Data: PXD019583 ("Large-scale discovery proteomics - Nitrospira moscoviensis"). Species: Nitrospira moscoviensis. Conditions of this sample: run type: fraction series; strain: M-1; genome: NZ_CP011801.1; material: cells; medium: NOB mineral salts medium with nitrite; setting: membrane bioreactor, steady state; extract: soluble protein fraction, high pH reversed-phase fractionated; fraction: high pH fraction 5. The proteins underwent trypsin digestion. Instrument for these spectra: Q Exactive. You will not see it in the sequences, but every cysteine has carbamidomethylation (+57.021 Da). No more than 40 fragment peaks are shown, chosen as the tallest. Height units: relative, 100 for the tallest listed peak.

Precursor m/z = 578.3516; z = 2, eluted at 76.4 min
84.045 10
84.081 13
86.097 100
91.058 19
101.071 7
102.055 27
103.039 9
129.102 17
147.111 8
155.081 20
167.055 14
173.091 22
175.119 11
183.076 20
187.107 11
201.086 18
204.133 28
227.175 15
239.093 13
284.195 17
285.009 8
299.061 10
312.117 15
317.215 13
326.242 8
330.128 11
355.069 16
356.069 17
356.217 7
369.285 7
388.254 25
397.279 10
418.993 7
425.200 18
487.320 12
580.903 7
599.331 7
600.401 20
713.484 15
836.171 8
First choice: EAELLLVAIGK [firm]
Error: -2.1 ppm | Share of listed intensity explained: 72% | Bond coverage: 9 of 10 | Taxon: Nitrospira moscoviensis | Residues whose order the peaks leave open: E1-A2
Peak identities: imm. L/I at 86.097 | y2 at 204.133 | a1 at 102.055 | y4 at 388.254 | a2 at 173.091 | b2-18 at 183.076 | y6 at 600.401 | b2 at 201.086 | b4-18 at 425.200 | int(LVA) at 284.195 | y1-18 at 129.102 | b3-18 at 312.117 | int(LL) at 227.175 | y7 at 713.484 | imm. K-17 at 84.081 | y3 at 317.215 | y5 at 487.320 | y2-17 at 187.107 | b3 at 330.128 | imm. E-18 at 84.045 | int(LLVA) at 397.279 | y1 at 147.111 | int(LLV) at 326.242 | int(ELL) at 356.217